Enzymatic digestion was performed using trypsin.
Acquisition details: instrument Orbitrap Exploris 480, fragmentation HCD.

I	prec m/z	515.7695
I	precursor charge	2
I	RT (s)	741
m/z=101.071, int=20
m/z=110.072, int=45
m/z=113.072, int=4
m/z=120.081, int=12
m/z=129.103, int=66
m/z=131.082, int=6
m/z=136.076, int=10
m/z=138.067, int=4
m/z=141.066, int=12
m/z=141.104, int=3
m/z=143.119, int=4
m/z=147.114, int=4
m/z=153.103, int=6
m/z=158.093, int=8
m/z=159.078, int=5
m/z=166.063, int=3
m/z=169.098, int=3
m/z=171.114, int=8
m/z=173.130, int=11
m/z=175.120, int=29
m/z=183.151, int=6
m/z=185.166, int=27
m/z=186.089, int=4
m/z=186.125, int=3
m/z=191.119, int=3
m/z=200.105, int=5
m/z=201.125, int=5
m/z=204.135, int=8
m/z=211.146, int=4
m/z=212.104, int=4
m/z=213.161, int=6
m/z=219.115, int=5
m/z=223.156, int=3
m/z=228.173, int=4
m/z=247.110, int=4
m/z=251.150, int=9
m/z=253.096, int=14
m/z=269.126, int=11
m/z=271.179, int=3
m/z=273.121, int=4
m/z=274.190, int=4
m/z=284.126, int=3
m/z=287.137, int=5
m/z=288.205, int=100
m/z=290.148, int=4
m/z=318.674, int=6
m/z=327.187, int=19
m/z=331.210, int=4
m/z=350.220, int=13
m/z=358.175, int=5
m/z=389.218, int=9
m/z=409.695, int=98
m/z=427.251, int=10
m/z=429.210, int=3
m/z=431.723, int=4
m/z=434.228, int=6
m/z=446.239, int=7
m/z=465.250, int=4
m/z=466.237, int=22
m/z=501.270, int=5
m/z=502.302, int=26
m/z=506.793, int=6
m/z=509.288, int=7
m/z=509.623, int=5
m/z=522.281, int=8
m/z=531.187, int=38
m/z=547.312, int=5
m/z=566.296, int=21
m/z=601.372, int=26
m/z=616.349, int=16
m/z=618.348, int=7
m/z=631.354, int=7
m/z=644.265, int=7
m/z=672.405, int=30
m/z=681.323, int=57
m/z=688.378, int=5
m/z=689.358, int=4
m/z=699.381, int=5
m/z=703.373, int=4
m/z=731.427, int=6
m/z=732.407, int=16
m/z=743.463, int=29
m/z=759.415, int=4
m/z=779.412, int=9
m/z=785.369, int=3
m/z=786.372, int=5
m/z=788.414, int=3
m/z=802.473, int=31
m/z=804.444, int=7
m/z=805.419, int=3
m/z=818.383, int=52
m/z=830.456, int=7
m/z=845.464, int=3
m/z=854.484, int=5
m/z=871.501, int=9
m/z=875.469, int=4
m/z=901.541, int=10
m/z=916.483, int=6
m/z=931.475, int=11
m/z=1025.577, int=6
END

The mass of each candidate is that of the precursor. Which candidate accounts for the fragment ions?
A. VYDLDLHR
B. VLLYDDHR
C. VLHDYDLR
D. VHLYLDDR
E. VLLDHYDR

Choice C (VLHDYDLR). Matched b and y fragment ions: 4 for A, 6 for B, 11 for C, 6 for D and 7 for E.

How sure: 99%
Peaks accounted for:
110.072  imm H
136.076  imm Y
158.093  y1-NH3
175.120  y1
185.166  a2
213.161  b2
223.156  int LH-CO
251.150  int LH
253.096  int HD
271.179  y2-NH3
288.205  y2
350.220  b3
409.695  y6(2+)
465.250  b4
466.237  y7(2+)
531.187  int HDYD
566.296  y4
681.323  y5
818.383  y6
931.475  y7
Probably co-isolated: GTQAAVLVDR [z=2] - b2 159.078, b3 287.137, y2 290.148, b4 358.175, y3 389.218, b5 429.210, y4 502.302, y5 601.372, y6 672.405, y8 871.501